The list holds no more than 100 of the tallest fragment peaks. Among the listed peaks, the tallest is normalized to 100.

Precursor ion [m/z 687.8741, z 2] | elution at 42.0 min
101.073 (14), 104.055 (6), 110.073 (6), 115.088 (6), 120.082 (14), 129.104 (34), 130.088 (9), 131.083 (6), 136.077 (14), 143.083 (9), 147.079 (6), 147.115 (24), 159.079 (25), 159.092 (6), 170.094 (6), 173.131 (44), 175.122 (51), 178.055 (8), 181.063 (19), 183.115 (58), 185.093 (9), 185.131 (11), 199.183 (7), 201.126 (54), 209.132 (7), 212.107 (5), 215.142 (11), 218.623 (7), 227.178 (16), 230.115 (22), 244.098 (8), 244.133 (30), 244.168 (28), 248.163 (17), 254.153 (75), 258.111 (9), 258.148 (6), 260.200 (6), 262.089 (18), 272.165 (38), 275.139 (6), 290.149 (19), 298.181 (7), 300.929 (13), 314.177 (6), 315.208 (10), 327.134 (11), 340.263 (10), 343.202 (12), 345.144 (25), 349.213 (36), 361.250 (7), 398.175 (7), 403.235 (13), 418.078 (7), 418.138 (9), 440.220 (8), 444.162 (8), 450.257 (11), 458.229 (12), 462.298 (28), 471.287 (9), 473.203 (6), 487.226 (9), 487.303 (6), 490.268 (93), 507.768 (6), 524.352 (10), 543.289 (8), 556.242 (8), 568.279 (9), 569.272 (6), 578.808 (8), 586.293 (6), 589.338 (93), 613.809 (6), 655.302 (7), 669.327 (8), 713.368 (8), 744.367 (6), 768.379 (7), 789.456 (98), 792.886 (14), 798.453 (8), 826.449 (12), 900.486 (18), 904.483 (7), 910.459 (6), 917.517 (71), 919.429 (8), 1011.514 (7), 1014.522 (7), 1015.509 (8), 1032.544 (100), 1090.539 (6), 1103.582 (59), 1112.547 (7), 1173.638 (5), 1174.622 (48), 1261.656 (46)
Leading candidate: ISAADQTVVSIDR
Certainty: 0.99
PTMs: none; Elemental formula: C57H99N17O22; Theoretical neutral mass: 1373.7151 Da; Mass error: +13.5 ppm; Order not fixed by the main ion series: T7-V8
Fragment matches: imm(Q) at 101.073, int. AA-CO at 115.088, int. SA-CO at 131.083, int. AA at 143.083, int. SA at 159.079, a(2) at 173.131, y(1) at 175.122, b(2)-H2O at 183.115, b(2) at 201.126, int. QT-H2O at 212.107, int. QT at 230.115, int. DQ at 244.098, a(3) at 244.168, b(3)-H2O at 254.153, int. AAD at 258.111, b(3) at 272.165, y(2) at 290.149, a(4) at 315.208, int. DQT-H2O at 327.134, b(4) at 343.202, int. DQT at 345.144, y(3) at 403.235, b(5)-H2O at 440.220, y(8)-H2O 2+ at 450.257, b(5) at 458.229, y(4) at 490.268, y(9)-H2O 2+ at 507.768, y(10)-H2O 2+ at 543.289, b(6)-H2O at 568.279, y(11)-H2O 2+ at 578.808, b(6) at 586.293, y(5) at 589.338, b(7)-H2O at 669.327, y(7) at 789.456, y(8)-NH3 at 900.486, y(8) at 917.517, y(9)-NH3 at 1015.509, y(9) at 1032.544, y(10) at 1103.582, y(11) at 1174.622, y(12) at 1261.656

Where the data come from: Conditions of this sample: material: bacterial cells; medium: meat simulation medium; time: exponential growth phase. The protein sample was treated with trypsin for digestion. Instrument: Q Exactive HF-X; fragmentation: HCD.